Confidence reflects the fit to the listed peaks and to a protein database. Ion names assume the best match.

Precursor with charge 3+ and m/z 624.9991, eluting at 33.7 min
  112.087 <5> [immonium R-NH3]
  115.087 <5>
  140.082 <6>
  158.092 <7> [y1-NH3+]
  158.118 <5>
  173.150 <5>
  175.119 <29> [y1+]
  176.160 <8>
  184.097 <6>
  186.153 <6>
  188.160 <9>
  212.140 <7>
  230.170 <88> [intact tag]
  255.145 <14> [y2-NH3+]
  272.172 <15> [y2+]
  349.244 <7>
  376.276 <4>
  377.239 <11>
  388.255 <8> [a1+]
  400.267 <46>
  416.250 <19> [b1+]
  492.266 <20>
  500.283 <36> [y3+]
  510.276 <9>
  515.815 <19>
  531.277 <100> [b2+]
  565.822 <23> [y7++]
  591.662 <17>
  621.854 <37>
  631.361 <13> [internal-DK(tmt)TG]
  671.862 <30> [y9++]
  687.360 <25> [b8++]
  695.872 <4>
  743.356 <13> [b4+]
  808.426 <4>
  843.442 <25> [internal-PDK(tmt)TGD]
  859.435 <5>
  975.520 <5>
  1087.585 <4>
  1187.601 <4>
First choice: (tmt)-WDPDK(tmt)TGDK(succ)PR - highly likely, 90%
Mods: a TMT 6/10/11-plex tag on the N-terminus, a TMT 6/10/11-plex tag on K5 and succinylation on K9
Calculated monoisotopic mass: 1871.9783 Da
Precursor error: -1.5 ppm
Bonds covered: 6 of 10
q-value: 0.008
Protein's organism: Mus musculus
Precursor neutral mass: 1871.975 Da

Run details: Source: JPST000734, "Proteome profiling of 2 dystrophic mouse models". Material from Mus musculus was analysed. Experimental condition: strain: C57BL/6 background; material: tibialis anterior muscle; health: mixed: healthy and Duchenne muscular dystrophy models; time: 16 weeks of age; multiplexed genotypes: wild type, mdx, mdx52 (3 mice each); fraction: IEF fraction 28. Digest: trypsin. Fragmentation: HCD; instrument: Q Exactive.